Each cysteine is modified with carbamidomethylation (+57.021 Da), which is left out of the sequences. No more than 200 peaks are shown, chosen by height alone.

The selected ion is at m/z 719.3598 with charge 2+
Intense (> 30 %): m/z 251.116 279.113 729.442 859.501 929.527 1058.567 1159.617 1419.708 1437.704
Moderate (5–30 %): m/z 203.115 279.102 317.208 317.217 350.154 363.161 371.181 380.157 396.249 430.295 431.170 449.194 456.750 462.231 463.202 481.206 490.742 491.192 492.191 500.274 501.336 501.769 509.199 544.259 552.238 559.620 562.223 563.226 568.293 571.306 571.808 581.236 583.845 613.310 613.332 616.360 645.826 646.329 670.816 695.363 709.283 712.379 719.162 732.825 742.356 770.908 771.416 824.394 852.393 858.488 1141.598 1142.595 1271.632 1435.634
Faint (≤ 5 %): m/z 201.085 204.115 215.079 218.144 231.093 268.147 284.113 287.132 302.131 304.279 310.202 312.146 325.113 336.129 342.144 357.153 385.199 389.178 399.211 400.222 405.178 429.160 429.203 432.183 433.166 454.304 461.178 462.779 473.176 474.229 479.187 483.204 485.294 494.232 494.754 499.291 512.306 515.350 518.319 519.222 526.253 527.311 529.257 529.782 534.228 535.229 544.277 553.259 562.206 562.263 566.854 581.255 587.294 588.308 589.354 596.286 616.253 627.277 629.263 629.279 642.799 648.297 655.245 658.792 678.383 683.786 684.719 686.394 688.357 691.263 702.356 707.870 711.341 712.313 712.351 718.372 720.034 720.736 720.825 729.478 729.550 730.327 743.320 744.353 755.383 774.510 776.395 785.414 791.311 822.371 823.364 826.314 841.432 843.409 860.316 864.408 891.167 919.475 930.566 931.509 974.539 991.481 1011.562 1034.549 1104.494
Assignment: FMTEAELDALVAK
How sure: confident, 99%
Calculated monoisotopic mass: 1436.7221 Da
Matched intensity: 41%
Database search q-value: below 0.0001
Neutral mass: 1436.705 Da
Assigned peaks: 201.085 [int. EA], 218.144 [y2], 251.116 [a2], 279.113 [b2], 302.131 [int. TEA], 317.217 [y3], 380.157 [b3], 430.295 [y4], 431.170 [int. TEAE], 456.750 [y9-NH3++], 481.206 [a4], 491.192 [b4-H2O], 501.336 [y5], 509.199 [b4], 529.782 [y10++], 562.223 [b5-H2O], 563.226 [b5-H2O iso1], 571.306 [y11-H2O++], 571.808 [y11-NH3++], 616.360 [y6], 645.826 [y12++], 646.329 [y12++ iso1], 691.263 [b6-H2O], 709.283 [b6], 729.442 [y7], 822.371 [b7], 858.488 [y8], 929.527 [y9], 1058.567 [y10], 1141.598 [y11-H2O], 1142.595 [y11-NH3], 1159.617 [y11]

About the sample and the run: Proteolysis was carried out with trypsin.